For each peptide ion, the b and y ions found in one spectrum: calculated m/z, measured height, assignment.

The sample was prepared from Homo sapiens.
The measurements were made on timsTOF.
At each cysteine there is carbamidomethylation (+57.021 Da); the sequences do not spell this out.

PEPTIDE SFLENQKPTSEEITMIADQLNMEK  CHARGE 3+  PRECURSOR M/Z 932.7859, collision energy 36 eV
868.414[100] (b15++),802.894[95] (b14++),1082.017[81] (b19++),960.475[67] (b17++),634.323[67] (y5)
1261.101[66] (b22++),752.370[65] (b13++),924.956[58] (b16++),276.155[57] (y2),975.463[57] (y17++)
348.192[55] (b3),877.408[55] (y7),1503.733[49] (b13),407.196[48] (y3),695.828[46] (b12++)
477.234[38] (b4),847.431[38] (b7),948.445[38] (y8),596.789[36] (y10++),1261.606[35] (b11)
1061.530[33] (y9),1192.570[27] (y10),1293.618[27] (y11),1138.559[27] (b20++),762.381[25] (y6)
531.268[23] (y9++),591.277[19] (b5),719.336[17] (b6),521.239[15] (y4)

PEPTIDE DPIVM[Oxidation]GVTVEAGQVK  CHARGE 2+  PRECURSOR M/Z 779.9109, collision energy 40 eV
502.298[100] (y5),631.341[96] (y6),572.275[89] (b5),1134.582[86] (y11),1233.651[83] (y12)
629.296[76] (b6),374.240[72] (y3),728.365[63] (b7),831.457[61] (y8),1185.582[57] (b12)
987.547[51] (y10),425.239[50] (b4),1346.735[28] (y13),829.412[26] (b8),326.171[13] (b3)

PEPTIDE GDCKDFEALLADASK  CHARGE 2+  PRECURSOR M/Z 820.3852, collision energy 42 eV
491.246[100] (y5),604.330[94] (y6),333.086[55] (b3),923.356[55] (b8),420.209[54] (y4)
305.182[53] (y3),852.319[43] (b7),576.208[42] (b5),917.494[42] (y9),1179.589[40] (y11)
1149.525[32] (b10),788.451[29] (y8),1064.562[15] (y10),717.414[14] (y7)

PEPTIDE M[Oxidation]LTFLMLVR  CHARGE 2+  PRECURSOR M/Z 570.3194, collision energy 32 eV
778.464[100] (y6),387.271[85] (y3),631.396[83] (y5),518.312[81] (y4),879.512[77] (y7)
261.127[66] (b2),274.187[60] (y2),622.327[26] (b5),992.596[18] (y8)

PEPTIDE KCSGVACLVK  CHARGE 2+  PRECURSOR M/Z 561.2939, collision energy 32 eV
590.333[100] (y5),289.133[72] (b2),876.407[66] (b8),359.265[57] (y3),519.296[51] (y4)
833.455[50] (y8),376.165[38] (b3),746.423[36] (y7),975.475[28] (b9),603.292[16] (b6)
993.486[16] (y9),763.323[14] (b7)

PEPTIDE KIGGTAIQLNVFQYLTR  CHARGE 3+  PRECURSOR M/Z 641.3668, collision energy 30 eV
641.398[100] (b7),685.893[99] (b13++),414.224[87] (y6++),1153.636[86] (y9),498.795[79] (b10++)
769.457[75] (b8),385.232[73] (b8++),441.774[70] (b9++),552.314[66] (y4),548.330[62] (b11++)
680.373[62] (y5),528.314[48] (b6),926.509[46] (y7),389.251[45] (y3),996.584[43] (b10)
463.758[38] (y7++),827.441[31] (y6),1040.552[29] (y8),641.351[26] (y10++),882.541[18] (b9)
1095.652[18] (b11)

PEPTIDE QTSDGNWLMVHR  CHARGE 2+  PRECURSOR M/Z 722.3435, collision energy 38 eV
655.371[100] (y5),411.246[78] (y3),542.287[50] (y4),312.178[49] (y2),1214.573[43] (y10)
841.450[43] (y6),230.114[42] (b2),489.194[39] (b5),603.237[39] (b6),1012.515[26] (y8)
432.173[25] (b4),902.400[24] (b8),955.493[23] (y7),1315.621[18] (y11),1127.542[10] (y9)

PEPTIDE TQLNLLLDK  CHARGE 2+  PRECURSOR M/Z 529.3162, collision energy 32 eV
715.435[100] (y6),375.224[93] (y3),457.241[79] (b4),262.140[70] (y2),488.308[53] (y4)
343.198[50] (b3),570.325[47] (b5),601.392[36] (y5),230.114[35] (b2),828.519[34] (y7)
956.578[23] (y8)

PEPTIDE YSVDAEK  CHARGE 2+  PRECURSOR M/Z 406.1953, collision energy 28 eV
347.193[100] (y3),665.278[68] (b6),648.320[52] (y6),276.155[49] (y2),462.219[47] (y4)
465.198[39] (b4)

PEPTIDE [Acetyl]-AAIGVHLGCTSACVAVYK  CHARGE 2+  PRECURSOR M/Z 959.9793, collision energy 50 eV
310.176[100] (y2),454.266[65] (b5),761.430[51] (b8),591.325[38] (b6),1328.634[37] (y12)
897.450[35] (y8),298.176[33] (b3),921.461[32] (b9),1215.550[31] (y11),1109.541[25] (b11)
704.409[24] (b7),739.381[20] (y6),480.282[15] (y4),998.498[5] (y9)

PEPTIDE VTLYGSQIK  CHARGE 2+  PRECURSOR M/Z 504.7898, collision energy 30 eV
201.123[100] (b2),388.255[83] (y3),808.456[83] (y7),909.504[67] (y8),695.372[67] (y6)
475.287[58] (y4),532.309[41] (y5)

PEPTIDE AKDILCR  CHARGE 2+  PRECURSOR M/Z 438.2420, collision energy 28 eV
561.318[100] (y4),676.345[70] (y5),428.250[35] (b4),448.234[31] (y3),804.440[22] (y6)
335.150[22] (y2),315.166[10] (b3)

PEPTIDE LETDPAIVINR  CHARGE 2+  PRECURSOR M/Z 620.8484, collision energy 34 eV
782.488[100] (y7),289.162[68] (y2),402.246[66] (y3),501.314[61] (y4),459.209[45] (b4)
897.515[40] (y8),614.398[31] (y5),998.563[28] (y9),685.436[25] (y6),243.134[24] (b2)
627.298[21] (b6),839.451[9] (b8),1127.605[9] (y10)